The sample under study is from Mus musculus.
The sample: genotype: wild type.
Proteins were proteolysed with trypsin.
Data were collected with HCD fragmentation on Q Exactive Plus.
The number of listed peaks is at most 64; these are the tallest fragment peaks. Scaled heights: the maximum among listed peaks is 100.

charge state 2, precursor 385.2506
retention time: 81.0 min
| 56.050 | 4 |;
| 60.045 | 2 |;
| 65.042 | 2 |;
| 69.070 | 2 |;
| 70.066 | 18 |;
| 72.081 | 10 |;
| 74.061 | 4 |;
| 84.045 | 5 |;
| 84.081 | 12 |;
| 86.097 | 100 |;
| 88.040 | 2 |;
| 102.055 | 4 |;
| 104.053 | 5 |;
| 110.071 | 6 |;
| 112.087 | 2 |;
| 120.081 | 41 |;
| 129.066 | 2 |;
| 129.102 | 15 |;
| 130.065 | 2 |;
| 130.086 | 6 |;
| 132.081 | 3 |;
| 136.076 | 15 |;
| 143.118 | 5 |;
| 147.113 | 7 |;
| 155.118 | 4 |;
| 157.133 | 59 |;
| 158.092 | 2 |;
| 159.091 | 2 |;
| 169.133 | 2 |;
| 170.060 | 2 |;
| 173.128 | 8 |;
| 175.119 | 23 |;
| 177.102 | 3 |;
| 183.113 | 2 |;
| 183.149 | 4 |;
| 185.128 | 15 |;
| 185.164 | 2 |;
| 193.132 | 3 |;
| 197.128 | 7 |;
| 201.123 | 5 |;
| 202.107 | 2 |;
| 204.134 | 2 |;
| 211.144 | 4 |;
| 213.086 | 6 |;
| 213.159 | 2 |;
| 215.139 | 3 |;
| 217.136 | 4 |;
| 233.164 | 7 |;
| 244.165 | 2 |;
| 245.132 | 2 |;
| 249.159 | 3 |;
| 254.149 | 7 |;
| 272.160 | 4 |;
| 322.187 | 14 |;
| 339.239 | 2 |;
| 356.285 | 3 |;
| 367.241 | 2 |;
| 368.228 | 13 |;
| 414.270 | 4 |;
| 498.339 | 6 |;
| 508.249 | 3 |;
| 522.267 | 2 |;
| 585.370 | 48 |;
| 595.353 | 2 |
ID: ALSIPLR
Estimated confidence: 0.65
Neutral mass: 768.487 Da
Fragment ions: 60.05 is imm(S), 70.07 is imm(P), 86.10 is imm(L/I), 112.09 is imm(R-NH3), 157.13 is a2, 158.09 is y1-NH3, 173.13 is internal LS-CO, 175.12 is y1, 183.11 is internal LS-H2O, 183.15 is internal IP-CO, 185.13 is b2, 201.12 is internal LS, 211.14 is internal IP, 244.17 is a3, 254.15 is b3-H2O, 272.16 is b3, 368.23 is y3-NH3, 498.34 is y4, 585.37 is y5